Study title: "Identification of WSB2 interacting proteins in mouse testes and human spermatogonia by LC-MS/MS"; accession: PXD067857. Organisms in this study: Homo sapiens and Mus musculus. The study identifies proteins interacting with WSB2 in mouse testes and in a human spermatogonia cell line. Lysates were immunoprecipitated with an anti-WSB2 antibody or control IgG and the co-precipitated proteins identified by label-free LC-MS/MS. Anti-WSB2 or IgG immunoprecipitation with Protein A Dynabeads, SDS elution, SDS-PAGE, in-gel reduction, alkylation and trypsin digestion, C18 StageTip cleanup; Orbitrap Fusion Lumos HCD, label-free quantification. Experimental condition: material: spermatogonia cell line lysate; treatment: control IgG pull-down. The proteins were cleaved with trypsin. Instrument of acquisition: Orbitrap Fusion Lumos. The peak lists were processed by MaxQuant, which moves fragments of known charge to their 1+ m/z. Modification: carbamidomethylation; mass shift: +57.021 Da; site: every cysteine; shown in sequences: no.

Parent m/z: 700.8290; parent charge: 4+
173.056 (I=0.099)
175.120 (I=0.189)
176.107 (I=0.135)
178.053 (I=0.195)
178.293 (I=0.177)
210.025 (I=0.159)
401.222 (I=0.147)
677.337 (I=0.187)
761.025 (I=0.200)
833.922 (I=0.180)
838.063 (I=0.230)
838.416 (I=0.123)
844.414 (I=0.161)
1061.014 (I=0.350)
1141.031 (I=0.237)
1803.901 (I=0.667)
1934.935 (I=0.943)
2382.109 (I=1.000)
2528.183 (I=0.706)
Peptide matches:
#1 GDVFTCSVMHEALHN[-17.0265]HYTQKSISR: very low, 20%
#2 GDVFTCSVMHEALHNHYTQ[-17.0265]KSISR: very low, 15%
Measured neutral mass: 2799.287 Da
Peak assignments, taking the likeliest candidate:
- 173.06: b2
- 175.12: y1
- 677.34: y11++
- 761.03: y19+++
- 833.92: y14++
- 1061.01: y18++
- 1141.03: y19++
- 1803.90: y15
- 1934.94: y16
- 2382.11: y20